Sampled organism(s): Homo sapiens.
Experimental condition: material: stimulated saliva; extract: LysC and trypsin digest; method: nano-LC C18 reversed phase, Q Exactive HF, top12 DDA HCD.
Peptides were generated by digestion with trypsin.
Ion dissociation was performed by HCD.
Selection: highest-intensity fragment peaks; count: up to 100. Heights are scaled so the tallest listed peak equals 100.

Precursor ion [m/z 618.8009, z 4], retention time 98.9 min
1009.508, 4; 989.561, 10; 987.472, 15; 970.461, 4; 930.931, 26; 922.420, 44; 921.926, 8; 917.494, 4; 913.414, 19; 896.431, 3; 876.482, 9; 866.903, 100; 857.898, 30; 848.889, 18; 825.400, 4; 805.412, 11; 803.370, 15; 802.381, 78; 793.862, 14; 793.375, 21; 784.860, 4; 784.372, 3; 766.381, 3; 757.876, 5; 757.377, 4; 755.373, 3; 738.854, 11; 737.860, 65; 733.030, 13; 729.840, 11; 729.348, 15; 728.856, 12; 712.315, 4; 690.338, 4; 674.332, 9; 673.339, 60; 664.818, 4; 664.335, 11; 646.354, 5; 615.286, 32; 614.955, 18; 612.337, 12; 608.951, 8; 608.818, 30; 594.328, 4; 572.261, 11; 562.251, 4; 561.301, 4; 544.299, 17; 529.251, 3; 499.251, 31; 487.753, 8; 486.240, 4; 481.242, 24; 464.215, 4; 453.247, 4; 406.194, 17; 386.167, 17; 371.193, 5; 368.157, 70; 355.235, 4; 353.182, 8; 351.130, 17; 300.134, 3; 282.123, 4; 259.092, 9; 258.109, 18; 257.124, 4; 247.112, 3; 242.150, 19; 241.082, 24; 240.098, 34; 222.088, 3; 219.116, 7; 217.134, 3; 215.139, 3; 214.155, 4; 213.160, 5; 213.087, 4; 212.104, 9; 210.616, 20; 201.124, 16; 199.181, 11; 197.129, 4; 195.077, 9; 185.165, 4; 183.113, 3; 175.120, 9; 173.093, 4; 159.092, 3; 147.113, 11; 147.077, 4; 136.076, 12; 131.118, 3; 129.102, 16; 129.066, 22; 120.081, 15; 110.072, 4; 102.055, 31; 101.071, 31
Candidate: EQQLLQEEEEELQREEREK
Certainty: 0.99
Modifications: none
Mass error: -1.3 ppm
Matched intensity: 66%
Cleavages seen: 14 of 18
Taxon: Homo sapiens
Peak assignments:
Q immonium: 101.071
a1: 102.055
y1-H2O: 129.102
y1: 147.113
internal QL-CO: 214.155
b2-H2O: 240.098
b2-NH3: 241.082
internal QL: 242.150
internal QQ: 257.124
b2: 258.109
internal EE: 259.092
internal LQE-H2O: 353.182
internal QLL: 355.235
b3-H2O: 368.157
internal LQE: 371.193
b3: 386.167
b4-H2O: 481.242
y7²⁺: 487.753
b4: 499.251
y8²⁺: 544.299
y4: 561.301
b5-H2O: 594.328
y9²⁺: 608.818
b5: 612.337
y10-H2O²⁺: 664.335
y10²⁺: 673.339
y5: 690.338
y11-H2O²⁺: 728.856
y11-NH3²⁺: 729.348
y11²⁺: 737.860
y12-H2O²⁺: 793.375
y12-NH3²⁺: 793.862
y12²⁺: 802.381
y13-H2O²⁺: 857.898
y13²⁺: 866.903
y14-H2O²⁺: 921.926
y14-NH3²⁺: 922.420
y14²⁺: 930.931
y15²⁺: 987.472